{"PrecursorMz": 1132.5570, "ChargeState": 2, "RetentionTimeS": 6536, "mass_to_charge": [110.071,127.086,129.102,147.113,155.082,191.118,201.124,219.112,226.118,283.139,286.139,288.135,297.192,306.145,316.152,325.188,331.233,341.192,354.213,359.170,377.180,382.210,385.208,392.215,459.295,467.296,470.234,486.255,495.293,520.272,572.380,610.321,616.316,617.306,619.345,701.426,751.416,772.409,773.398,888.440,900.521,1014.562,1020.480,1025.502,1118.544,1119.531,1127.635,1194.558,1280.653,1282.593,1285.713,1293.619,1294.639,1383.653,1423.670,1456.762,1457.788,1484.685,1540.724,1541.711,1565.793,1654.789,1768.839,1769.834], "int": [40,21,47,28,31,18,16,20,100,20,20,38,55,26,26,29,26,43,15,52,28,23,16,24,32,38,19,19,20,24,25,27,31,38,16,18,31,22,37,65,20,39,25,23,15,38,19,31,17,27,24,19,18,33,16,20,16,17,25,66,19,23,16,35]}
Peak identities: y1 +K 147.113, y3 +HG 341.192, y4 +Q[+0.9840] 470.234, y5 +F 617.306, y7 +GV 773.398, y10 +SC[+57.0215]V 1119.531, y11 +Y 1282.593, y12 +T 1383.653, y13 +T 1484.685, y14 +G 1541.711, y15 +L 1654.789, y16 +D 1769.834, b2 +GP 155.082, b3 +A 226.118, b4 +V 325.188, b5 +G 382.210, b6 +I 495.293, b7 +D 610.321, y1-H2O 129.102, a2 127.086, a4 297.192, a5 354.213, a6 467.296, internal-GID 286.139, internal-VGID 385.208, imm(H) 110.071
First choice: GPAVGIDLGTTYSC[+57.0215]VGVFQ[+0.9840]HGK
Assignment confidence: 99%
Modified residues: carbamidomethylation on C14 and deamidation on Q19
Precursor mass error: +2.3 ppm
Explained intensity: 49%
Cleavages seen: 16 of 21
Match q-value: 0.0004
Source protein: Heat shock cognate 71 kDa protein (Hspa8, P63017)
Protein's organism: Mus musculus
Precursor neutral mass: 2263.099 Da
Residues whose order the peaks leave open: G1-P2, S13-V15, G16-V17, H20-G21

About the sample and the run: Sample origin: Mus musculus. Digestion was done with trypsin. Which instrument and fragmentation? Orbitrap Exploris 480 and HCD.